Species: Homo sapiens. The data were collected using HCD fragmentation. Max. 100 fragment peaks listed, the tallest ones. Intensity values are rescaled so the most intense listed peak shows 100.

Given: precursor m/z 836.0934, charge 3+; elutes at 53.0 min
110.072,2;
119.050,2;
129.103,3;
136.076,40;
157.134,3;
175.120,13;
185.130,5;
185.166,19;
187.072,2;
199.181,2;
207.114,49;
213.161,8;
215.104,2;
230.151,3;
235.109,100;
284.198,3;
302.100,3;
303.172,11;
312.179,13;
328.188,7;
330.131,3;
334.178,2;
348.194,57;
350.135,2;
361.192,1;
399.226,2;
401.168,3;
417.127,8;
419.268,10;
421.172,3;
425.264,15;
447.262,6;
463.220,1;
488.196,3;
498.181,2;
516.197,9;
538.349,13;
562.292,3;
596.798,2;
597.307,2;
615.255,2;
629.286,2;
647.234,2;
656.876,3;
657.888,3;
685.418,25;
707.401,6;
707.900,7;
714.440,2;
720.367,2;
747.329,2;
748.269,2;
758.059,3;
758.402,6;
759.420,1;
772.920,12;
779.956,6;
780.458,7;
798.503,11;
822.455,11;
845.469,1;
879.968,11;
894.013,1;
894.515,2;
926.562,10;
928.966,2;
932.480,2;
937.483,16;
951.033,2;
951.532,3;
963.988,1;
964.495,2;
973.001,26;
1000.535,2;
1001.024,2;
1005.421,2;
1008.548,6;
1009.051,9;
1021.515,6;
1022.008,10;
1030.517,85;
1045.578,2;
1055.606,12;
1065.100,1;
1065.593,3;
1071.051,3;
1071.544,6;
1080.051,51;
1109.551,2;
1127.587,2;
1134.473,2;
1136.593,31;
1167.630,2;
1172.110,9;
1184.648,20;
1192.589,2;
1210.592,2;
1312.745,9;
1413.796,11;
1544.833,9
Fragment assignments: 175.12: y1+ +R, 312.18: y2+ +H, 425.26: y3+ +L, 538.35: y4+ +L, 685.42: y5+ +F, 798.50: y6+ +I, 926.56: y7+ +Q, 1055.61: y8+ +E, 1184.65: y9+ +E, 1312.75: y10+ +K, 656.88: y10++, 1413.80: y11+ +T, 707.40: y11++, 1544.83: y12+ +M, 772.92: y12++, 822.46: y13++ +V, 879.97: y14++ +D, 937.48: y15++ +D, 973.00: y16++ +A, 1030.52: y17++ +D, 1080.05: y18++ +V, 720.37: y18+++, 1136.59: y19++ +L, 758.06: y19+++, 1172.11: y20++ +A, 235.11: b2+ +YA, 348.19: b3+ +L, 447.26: b4+ +V, 562.29: b5+ +D, 1167.63: y9-NH3+, 928.97: y15-NH3++, 963.99: y16-H2O++, 964.50: y16-NH3++, 1021.52: y17-H2O++, 1022.01: y17-NH3++, 1071.05: y18-H2O++, 1071.54: y18-NH3++, 1127.59: y19-H2O++, 207.11: a2+, 419.27: a4+, 157.13: internal AL-CO, 185.13: internal AL, 185.17: internal LV-CO, 187.07: internal DA, 213.16: internal LV, 215.10: internal VD, 230.15: internal TK, 284.20: internal ALV, 302.10: internal DAD, 328.19: internal LVD, 330.13: internal DDV, 361.19: internal MTK, 399.23: internal ALVD, 401.17: internal VDAD, 417.13: internal DADD, 110.07: immonium H, 136.08: immonium Y, 707.90: y11++ M+1
Sequences that fit:
1. YALVDADDVMTKEEQIFLLHR (confidence 99%)
Theoretical neutral mass: 2505.2574 Da | Error: +0.4 ppm | Bond coverage: 20 of 20 | Protein's organism: Homo sapiens | Neutral mass: 2505.258 Da | Order taken from the database: none